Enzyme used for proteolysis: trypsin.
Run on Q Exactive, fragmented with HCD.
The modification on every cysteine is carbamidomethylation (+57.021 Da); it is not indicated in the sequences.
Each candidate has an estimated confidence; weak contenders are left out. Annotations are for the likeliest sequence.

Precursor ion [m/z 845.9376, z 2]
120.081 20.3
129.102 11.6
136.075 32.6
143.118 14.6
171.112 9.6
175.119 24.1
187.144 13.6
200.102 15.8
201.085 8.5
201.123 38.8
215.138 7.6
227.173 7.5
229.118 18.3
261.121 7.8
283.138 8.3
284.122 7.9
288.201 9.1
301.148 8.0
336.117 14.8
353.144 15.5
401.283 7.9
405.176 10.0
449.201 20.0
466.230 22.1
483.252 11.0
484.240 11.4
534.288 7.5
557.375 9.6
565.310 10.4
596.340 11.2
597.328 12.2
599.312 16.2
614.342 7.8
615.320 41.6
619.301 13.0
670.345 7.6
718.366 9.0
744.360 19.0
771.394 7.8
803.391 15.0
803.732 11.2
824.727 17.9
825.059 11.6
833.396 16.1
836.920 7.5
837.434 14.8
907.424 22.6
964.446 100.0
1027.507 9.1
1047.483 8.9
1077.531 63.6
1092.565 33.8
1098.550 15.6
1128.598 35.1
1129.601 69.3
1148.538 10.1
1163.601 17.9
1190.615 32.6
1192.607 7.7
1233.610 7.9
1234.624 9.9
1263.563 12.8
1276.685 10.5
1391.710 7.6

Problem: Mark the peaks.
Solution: y1 +R (175.12), y6 (615.32), y7 +E (744.36), y8 +Y (907.42), y9 +G (964.45), y10 +L (1077.53), y11 +L (1190.62), b2 +QA (200.10), b3 +T (301.15), b3-H2O (283.14), b3-NH3 (284.12), b5-H2O (483.25), b5-NH3 (484.24), b6-H2O (596.34), b6-NH3 (597.33), precursor-NH3++ (837.43), LG-CO internal (143.12), LG internal (171.11), SL internal (201.12), LL internal (227.17), immonium Y (136.08)

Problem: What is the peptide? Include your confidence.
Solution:
1. QATSLLLGYEPNTAGR - 99%

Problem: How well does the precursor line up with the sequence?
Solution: That is an error of -4.7 ppm, since the calculated m/z is 845.9416.

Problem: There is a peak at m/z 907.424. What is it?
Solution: m/z 907.424 is identified as y8, representing the last 8 residues (YEPNTAGR), charge 1+.

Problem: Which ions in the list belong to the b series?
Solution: b2 and b3.

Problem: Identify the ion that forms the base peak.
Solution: That's y9 at m/z 964.446, in other words the last 9 residues (GYEPNTAGR), charge 1+.